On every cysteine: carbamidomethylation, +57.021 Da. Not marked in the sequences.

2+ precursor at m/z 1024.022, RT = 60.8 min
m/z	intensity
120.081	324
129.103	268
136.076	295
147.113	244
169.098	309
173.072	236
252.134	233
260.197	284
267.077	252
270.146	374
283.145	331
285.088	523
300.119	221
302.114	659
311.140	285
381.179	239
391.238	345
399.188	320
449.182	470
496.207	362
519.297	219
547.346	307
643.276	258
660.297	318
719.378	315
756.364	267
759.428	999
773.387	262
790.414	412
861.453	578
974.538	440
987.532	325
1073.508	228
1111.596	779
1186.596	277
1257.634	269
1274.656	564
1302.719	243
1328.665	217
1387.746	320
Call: PATENFLYHLAAAEQMLK (confidence 99%)
Chemical formula: C93H143N23O27S | Calculated mass: 2046.0244 Da | Neutral mass: 2046.029 Da
Fragment matches: 147.113 (y1); 260.197 (y2); 391.238 (y3); 519.297 (y4); 719.378 (y6); 790.414 (y7); 861.453 (y8); 974.538 (y9); 1111.596 (y10); 1274.656 (y11); 1387.746 (y12); 169.098 (b2); 270.146 (b3); 399.188 (b4); 660.297 (b6); 773.387 (b7); 1073.508 (b9); 1186.596 (b10); 1257.634 (b11); 1328.665 (b12); 129.103 (y1-H2O); 252.134 (b3-H2O); 381.179 (b4-H2O); 496.207 (b5-NH3); 643.276 (b6-NH3); 756.364 (b7-NH3); 120.081 (imm F); 136.076 (imm Y)

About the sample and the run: Source species: Homo sapiens. Ions fragmented via HCD.